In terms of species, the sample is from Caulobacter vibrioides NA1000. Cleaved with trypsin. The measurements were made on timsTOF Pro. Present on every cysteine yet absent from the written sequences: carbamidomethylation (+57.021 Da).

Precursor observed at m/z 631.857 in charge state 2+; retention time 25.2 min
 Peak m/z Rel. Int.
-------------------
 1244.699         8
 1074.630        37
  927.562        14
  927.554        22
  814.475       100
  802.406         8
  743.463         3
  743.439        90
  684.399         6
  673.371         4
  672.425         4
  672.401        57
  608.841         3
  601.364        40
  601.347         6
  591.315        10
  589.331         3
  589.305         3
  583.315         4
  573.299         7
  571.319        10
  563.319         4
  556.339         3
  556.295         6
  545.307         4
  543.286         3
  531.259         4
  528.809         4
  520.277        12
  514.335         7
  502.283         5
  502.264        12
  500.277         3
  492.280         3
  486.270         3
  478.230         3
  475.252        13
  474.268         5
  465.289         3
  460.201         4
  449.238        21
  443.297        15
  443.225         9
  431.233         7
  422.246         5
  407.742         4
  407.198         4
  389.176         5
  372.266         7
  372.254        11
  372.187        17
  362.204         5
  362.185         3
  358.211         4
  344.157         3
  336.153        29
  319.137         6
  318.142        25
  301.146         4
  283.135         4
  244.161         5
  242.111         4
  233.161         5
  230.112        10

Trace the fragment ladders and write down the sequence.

Precursor neutral mass is 1261.699 Da (m/z 631.857, charge state 2+).

Beginning at water plus a proton (19.018), read the y ions from the C-terminus:
y2 244.161: +225.143 = maybe K + P; order not shown
y3 372.266: +128.105 = K
y4 443.297: +71.031 = A
y5 514.335: +71.038 = A
y6 601.364: +87.029 = S
y7 672.401: +71.037 = A
y8 743.439: +71.038 = A
y9 814.475: +71.036 = A
y10 927.562: +113.087 = L/I
y11 1074.630: +147.068 = F
Mass difference, last y ion to MH+: 188.08 = maybe G + M, or S + T; order not shown

b fragments, read from the N-terminus, starting with one proton (1.007):
b(n) 336.153: +335.146 = an unresolved gap
b(n) 449.238: +113.085 = L/I
b(n) 520.277: +71.039 = A
b(n) 591.315: +71.038 = A

That gives <gap 188.08>FLAAASAAK<gap 225.143>; these steps do not settle the rest. Mass does not tell L from I, so L stands for either.

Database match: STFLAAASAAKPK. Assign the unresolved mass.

- ST: calculated 188.080, observed 188.08
- PK: calculated 225.148, observed 225.143
The whole peptide comes to 1261.703 Da, against 1261.699 measured.

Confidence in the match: very strong, 99%
Fragment assignments: internal AAS = 230.112 | y2+ = 244.161 | b3-H2O+ = 318.142 | b3+ = 336.153 | internal TFL = 362.204 | y3+ = 372.266 | y9++ = 407.742 | b4-H2O+ = 431.233 | y4+ = 443.297 | b4+ = 449.238 | a5+ = 492.280 | b5-H2O+ = 502.264 | y5+ = 514.335 | b5+ = 520.277 | y11-H2O++ = 528.809 | a6+ = 563.319 | b6-H2O+ = 573.299 | b6+ = 591.315 | y6+ = 601.364 | y7+ = 672.401 | y8+ = 743.439 | b9-H2O+ = 802.406 | y9+ = 814.475 | y10+ = 927.562 | y11+ = 1074.630